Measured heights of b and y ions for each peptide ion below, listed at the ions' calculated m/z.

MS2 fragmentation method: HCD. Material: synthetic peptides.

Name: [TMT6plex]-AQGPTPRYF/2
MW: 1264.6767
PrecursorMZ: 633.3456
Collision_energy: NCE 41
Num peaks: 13
166.086 10 y_1
301.207 68 b_1
329.150 16 y_2
429.266 61 b_2
469.274 36 b_7^2+
486.287 94 b_3
550.806 5 b_8^2+
582.303 36 y_4
583.340 15 b_4
684.388 100 b_5
780.404 25 y_6
837.425 40 y_7
965.484 31 y_8

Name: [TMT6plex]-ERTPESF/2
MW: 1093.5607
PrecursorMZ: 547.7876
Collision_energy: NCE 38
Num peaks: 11
166.086 76 y_1
253.118 81 y_2
359.213 20 b_1
421.732 100 b_5^2+
465.248 52 b_6^2+
479.214 31 y_4
515.314 7 b_2
580.261 9 y_5
616.362 6 b_3
736.362 15 y_6
842.457 15 b_5

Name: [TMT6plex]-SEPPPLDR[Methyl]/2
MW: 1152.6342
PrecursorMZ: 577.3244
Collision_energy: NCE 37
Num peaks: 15
189.135 100 y_1
304.162 4 y_2
306.179 3 y_5^2+
317.202 24 b_1
354.706 2 y_6^2+
417.246 2 y_3
446.245 93 b_2
514.298 6 y_4
543.298 35 b_3
611.351 10 y_5
640.350 4 b_4
708.404 83 y_6
837.446 6 y_7
850.487 6 b_6
965.514 19 b_7

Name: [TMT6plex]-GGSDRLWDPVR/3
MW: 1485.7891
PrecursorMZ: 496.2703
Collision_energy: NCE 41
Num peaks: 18
175.119 54 y_1
274.187 2 y_2
287.192 2 b_1
344.213 4 b_2
351.690 16 b_5^2+
371.240 100 y_3
408.232 4 b_6^2+
431.245 6 b_3
471.269 3 y_7^2+
486.267 5 y_4
501.272 6 b_7^2+
546.272 22 b_4
558.785 60 b_8^2+
572.299 3 y_9^2+
607.312 5 b_9^2+
656.846 2 b_10^2+
672.346 7 y_5
785.430 5 y_6

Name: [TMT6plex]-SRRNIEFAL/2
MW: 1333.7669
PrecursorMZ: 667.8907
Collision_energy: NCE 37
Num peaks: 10
132.102 10 y_1
203.139 16 y_2
317.202 3 b_1
372.227 23 b_4^2+
428.769 10 b_5^2+
473.303 10 b_2
493.291 100 b_6^2+
566.825 32 b_7^2+
602.343 48 b_8^2+
862.478 10 y_7

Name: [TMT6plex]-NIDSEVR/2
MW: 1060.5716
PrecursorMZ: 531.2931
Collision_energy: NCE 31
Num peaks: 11
175.119 28 y_1
274.187 100 y_2
344.213 7 b_1
457.297 7 b_2
490.262 56 y_4
572.324 59 b_3
605.289 4 y_5
659.356 12 b_4
718.373 5 y_6
788.399 97 b_5
887.467 16 b_6